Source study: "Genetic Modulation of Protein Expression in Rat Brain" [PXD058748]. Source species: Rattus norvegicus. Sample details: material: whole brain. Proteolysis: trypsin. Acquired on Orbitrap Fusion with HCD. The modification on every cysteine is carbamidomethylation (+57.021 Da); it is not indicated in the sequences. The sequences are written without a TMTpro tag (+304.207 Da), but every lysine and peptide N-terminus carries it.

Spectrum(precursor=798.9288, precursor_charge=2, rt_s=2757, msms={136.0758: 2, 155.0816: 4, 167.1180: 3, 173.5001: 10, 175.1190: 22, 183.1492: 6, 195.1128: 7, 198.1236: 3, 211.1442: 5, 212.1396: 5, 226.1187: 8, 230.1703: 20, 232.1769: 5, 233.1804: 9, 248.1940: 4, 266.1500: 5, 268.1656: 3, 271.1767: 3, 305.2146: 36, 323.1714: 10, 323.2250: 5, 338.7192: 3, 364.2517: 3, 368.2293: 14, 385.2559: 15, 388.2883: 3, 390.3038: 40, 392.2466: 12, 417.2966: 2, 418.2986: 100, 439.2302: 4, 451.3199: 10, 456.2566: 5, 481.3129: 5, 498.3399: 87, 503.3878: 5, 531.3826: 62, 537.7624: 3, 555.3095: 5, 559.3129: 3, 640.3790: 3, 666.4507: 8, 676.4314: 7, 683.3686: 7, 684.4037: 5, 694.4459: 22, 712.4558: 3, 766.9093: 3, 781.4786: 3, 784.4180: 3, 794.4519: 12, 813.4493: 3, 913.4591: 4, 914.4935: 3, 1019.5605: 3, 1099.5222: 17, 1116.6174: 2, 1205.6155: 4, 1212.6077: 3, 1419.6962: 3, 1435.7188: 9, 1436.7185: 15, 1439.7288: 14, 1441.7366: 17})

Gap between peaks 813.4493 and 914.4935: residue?
The gap comes to 101.0442. The residue that fits is threonine (T), residue mass 101.0477.

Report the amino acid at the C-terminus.
The residue is arginine (R).

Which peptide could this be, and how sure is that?
SYQTEADLPIR
Reliability: confident
Other contenders: none in contention

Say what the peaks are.
ion	m/z
y(1) +R	175.12
y(3) +PI	385.26
y(4) +L	498.34
y(6) +AD	684.40
y(7) +E	813.45
y(8) +T	914.49
y(10) +YQ	1205.62
b(1) +S	392.25
b(2) +Y	555.31
b(3) +Q	683.37
b(4) +T	784.42
b(5) +E	913.46
b(7) +AD	1099.52
b(8) +L	1212.61
y(2)-NH3	271.18
y(3)-NH3	368.23
y(4)-NH3	481.31
a(1)	364.25
immonium Y	136.08
tag ion	305.21

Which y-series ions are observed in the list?
y1, y3, y4, y6, y7, y8 and y10.

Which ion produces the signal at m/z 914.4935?
Identity of m/z 914.4935: y(8) - the last 8 residues (TEADLPIR), charge 1+.

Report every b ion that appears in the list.
b1, b2, b3, b4, b5, b7 and b8.

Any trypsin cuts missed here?
The peptide contains none.